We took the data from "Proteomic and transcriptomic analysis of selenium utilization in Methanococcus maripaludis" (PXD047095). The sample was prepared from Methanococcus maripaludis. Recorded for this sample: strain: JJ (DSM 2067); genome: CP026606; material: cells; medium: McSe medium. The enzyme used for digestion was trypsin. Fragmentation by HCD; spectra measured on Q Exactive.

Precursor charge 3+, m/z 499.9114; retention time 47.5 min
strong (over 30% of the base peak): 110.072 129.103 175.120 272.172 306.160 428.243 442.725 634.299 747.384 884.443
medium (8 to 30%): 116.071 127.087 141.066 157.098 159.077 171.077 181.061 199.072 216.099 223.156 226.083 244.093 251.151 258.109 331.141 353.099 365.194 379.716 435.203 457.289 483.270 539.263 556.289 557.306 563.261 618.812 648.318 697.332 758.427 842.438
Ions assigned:
110.072,H immonium
175.120,y1
216.099,a2
223.156,LH-CO internal
226.083,b2-H2O
244.093,b2
251.151,LH internal
258.109,E[+14.0157]N internal
306.160,y2
365.194,y6-H2O++
435.203,y3
442.725,y7++
556.289,y9++
563.261,y4
618.812,y10-H2O++
634.299,y5
747.384,y6
884.443,y7
Rank 1: NEE[+14.0157]NLHIAQEMR (0.75); else NE[+14.0157]ENLHIAQEMR (0.15)
Too few site-determining ions to place the modification firmly.